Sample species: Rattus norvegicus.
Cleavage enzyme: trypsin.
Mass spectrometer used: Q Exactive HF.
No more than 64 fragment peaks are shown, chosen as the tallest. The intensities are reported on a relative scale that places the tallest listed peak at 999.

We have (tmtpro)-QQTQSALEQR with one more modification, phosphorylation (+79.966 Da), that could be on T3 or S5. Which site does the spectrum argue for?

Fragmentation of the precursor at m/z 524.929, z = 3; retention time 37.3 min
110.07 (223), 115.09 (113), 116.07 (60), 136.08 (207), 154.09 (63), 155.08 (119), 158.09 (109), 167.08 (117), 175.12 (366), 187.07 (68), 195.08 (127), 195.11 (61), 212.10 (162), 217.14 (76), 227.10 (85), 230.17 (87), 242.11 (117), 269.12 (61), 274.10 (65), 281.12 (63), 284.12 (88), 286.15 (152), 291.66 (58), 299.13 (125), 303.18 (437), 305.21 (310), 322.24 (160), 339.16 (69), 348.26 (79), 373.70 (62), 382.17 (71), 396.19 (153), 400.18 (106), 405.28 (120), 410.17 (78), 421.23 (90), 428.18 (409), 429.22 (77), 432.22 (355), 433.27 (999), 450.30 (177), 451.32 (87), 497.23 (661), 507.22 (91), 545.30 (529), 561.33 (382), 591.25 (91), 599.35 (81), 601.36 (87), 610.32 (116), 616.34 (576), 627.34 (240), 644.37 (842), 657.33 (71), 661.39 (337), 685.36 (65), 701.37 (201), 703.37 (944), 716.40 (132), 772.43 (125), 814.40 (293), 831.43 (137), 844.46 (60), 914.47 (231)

The evidence from y6+ at 703.37 and y7+ at 831.43 fits T3 and not S5. site: T3 | peptide: (tmtpro)-QQT(ph)QSALEQR.

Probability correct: 99%
Identified fragments:
433.27 → b1+
703.37 → y6+
644.37 → b3-H3PO4+
616.34 → y5+
545.30 → y4+
303.18 → y2+
561.33 → b2+
175.12 → y1+
432.22 → y3+
305.21 → intact tag
814.40 → y7-NH3+
914.47 → y8-H3PO4+
286.15 → y2-NH3+
831.43 → y7+
772.43 → b4-H3PO4+
405.28 → a1+
158.09 → y1-NH3+
685.36 → y6-H2O+